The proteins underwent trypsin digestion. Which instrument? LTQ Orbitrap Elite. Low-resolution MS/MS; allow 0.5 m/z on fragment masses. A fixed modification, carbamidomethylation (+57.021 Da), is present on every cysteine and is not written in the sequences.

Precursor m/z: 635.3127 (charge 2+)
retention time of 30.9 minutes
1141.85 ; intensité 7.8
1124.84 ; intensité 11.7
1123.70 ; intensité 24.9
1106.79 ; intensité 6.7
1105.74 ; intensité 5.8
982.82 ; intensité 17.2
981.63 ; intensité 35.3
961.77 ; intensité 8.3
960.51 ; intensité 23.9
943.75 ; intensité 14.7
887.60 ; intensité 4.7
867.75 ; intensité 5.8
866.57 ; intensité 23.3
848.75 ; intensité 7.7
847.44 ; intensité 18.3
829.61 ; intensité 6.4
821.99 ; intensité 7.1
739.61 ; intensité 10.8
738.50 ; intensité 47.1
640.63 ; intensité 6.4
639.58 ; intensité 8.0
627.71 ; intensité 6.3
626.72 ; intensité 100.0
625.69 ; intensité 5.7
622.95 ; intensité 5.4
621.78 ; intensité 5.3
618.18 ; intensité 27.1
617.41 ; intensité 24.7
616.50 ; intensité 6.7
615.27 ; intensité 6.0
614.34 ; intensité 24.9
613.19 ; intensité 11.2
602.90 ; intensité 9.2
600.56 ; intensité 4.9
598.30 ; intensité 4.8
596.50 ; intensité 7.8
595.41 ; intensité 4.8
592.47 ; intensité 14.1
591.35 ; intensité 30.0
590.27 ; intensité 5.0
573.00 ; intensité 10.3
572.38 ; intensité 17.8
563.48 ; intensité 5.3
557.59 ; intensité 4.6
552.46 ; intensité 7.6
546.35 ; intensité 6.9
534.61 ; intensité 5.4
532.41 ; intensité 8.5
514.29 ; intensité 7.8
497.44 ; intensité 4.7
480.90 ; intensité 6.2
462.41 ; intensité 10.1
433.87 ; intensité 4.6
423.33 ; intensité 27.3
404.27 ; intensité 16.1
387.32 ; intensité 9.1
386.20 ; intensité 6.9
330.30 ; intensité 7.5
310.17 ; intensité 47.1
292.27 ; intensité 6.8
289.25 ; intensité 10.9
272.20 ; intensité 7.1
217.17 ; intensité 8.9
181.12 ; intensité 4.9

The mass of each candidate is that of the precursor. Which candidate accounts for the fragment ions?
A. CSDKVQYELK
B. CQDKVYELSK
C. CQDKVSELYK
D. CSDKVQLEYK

Candidate C: CQDKVSELYK. Matched b and y ions: 3 for A, 10 for B, 15 for C and 6 for D.

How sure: very high
Peak identities:
m/z 626.72: parent-H2O 2+
m/z 310.17: y2
m/z 738.50: y6
m/z 981.63: y8
m/z 423.33: y3
m/z 1123.70: b9
m/z 614.34: b5-NH3
m/z 960.51: b8
m/z 866.57: y7
m/z 847.44: b7
m/z 982.82: y8 iso1
m/z 404.27: b3
m/z 1124.84: b9 iso1
m/z 289.25: b2
m/z 739.61: y6 iso1
m/z 387.32: b3-NH3
m/z 532.41: b4
m/z 639.58: y5
m/z 514.29: b4-H2O
m/z 552.46: y4
m/z 272.20: b2-NH3
m/z 386.20: b3-H2O
m/z 292.27: y2-H2O
m/z 615.27: b5-NH3 iso1
m/z 867.75: y7 iso1
m/z 433.87: y7 2+